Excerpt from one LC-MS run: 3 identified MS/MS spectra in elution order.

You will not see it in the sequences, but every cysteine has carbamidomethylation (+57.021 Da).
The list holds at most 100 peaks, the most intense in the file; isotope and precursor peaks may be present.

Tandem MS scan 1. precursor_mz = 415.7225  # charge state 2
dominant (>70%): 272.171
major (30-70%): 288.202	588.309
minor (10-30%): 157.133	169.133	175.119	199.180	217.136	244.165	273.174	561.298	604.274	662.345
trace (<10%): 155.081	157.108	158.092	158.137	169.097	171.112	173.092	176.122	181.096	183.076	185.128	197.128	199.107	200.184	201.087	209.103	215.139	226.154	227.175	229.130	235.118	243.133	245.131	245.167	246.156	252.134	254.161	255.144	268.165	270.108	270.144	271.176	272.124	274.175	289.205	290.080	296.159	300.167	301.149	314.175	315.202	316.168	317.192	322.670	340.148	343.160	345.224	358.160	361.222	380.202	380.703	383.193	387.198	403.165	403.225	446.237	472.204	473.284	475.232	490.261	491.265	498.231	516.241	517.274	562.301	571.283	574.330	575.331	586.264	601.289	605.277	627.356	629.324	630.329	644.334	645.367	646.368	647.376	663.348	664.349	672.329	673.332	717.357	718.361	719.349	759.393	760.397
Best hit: APTASDLR - high
Assignments: 175.119 y1, 288.202 y2, 403.225 y3, 490.261 y4, 561.298 y5, 662.345 y6, 759.393 y7, 380.202 y7++, 169.097 b2, 270.144 b3, 157.108 y1-H2O, 158.092 y1-NH3, 271.176 y2-NH3, 644.334 y6-H2O, 322.670 y6-H2O++, 252.134 b3-H2O, 472.204 internal PTASD, 176.122 y1 iso1, 289.205 y2 iso1, 380.703 y7++ iso1, 491.265 y4 iso1, 562.301 y5 iso1, 663.348 y6 iso1, 664.349 y6 iso2, 760.397 y7 iso1
Likely co-fragmented peptide: ALATQVAR, 2+, precursor 415.25. Ions: 185.128 b2, 246.156 y2, 345.224 y3, 473.284 y4, 574.330 y5, 645.367 y6

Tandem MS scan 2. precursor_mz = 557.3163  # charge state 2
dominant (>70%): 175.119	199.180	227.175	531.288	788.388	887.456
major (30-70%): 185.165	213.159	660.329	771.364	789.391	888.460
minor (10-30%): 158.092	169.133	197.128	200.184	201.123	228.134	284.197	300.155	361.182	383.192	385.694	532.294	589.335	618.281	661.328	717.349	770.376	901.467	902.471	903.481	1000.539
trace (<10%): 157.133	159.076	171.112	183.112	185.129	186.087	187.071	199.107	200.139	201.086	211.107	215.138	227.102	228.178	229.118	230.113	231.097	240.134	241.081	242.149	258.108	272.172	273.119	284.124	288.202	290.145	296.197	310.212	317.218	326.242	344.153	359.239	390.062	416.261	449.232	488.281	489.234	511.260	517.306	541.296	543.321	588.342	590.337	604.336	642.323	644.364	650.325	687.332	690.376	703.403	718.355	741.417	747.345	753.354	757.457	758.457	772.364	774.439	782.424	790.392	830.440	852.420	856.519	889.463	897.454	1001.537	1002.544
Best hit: LLVQEGIADR - high
Assignments: 175.119 y1, 290.145 y2, 361.182 y3, 531.288 y5, 660.329 y6, 788.388 y7, 887.456 y8, 1000.539 y9, 227.175 b2, 326.242 b3, 158.092 y1-NH3, 273.119 y2-NH3, 344.153 y3-NH3, 642.323 y6-H2O, 770.376 y7-H2O, 771.364 y7-NH3, 385.694 y7-H2O++, 199.180 a2, 157.133 internal IA-CO, 159.076 internal EG-CO, 171.112 internal GI, 185.129 internal IA, 185.165 internal LV-CO, 187.071 internal EG, 200.139 internal VQ-CO, 213.159 internal LV, 228.134 internal VQ, 230.113 internal QE-CO, 242.149 internal GIA, 258.108 internal QE, 300.155 internal EGI, 200.184 a2 iso1, 228.178 b2 iso1, 532.294 y5 iso1, 661.328 y6 iso1, 772.364 y7-NH3 iso1, 789.391 y7 iso1, 790.392 y7 iso2, 888.460 y8 iso1, 889.463 y8 iso2, 1001.537 y9 iso1, 1002.544 y9 iso2

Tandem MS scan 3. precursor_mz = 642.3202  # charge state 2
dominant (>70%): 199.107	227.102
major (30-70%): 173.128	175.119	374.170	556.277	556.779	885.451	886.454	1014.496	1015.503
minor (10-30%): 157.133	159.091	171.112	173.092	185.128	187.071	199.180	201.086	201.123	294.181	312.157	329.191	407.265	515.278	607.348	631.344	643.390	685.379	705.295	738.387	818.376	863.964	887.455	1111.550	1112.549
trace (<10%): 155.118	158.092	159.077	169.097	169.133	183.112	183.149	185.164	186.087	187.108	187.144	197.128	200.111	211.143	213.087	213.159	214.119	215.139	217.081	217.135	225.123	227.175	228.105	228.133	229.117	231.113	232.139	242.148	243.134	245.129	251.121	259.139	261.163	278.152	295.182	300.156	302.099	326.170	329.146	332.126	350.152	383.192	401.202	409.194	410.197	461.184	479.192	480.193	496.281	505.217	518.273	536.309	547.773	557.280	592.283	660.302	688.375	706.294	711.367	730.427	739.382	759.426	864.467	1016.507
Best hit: TAPEFMAELFK - high
Assignments: 294.181 y2, 407.265 y3, 536.309 y4, 607.348 y5, 738.387 y6, 885.451 y7, 1014.496 y8, 1111.550 y9, 556.277 y9++, 173.092 b2, 547.773 y9-NH3++, 242.148 a3, 332.126 internal MAE, 350.152 internal FMA, 374.170 internal PEF, 479.192 internal EFMA, 705.295 internal PEFMAE, 295.182 y2 iso1, 556.779 y9++ iso1, 557.280 y9++ iso2, 706.294 internal PEFMAE iso1, 886.454 y7 iso1, 887.455 y7 iso2, 1015.503 y8 iso1, 1016.507 y8 iso2, 1112.549 y9 iso1

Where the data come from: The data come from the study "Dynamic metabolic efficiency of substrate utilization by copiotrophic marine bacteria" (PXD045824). Species listed for the study: Alteromonas macleodii and Ruegeria pomeroyi DSS-3. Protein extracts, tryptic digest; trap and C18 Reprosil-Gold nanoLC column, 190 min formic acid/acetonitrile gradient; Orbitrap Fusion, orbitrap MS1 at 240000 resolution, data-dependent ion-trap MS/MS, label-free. Sample conditions: strain: DSS-3; material: cells; medium: acetate. Proteolytic enzyme: trypsin. Recorded on Orbitrap Fusion.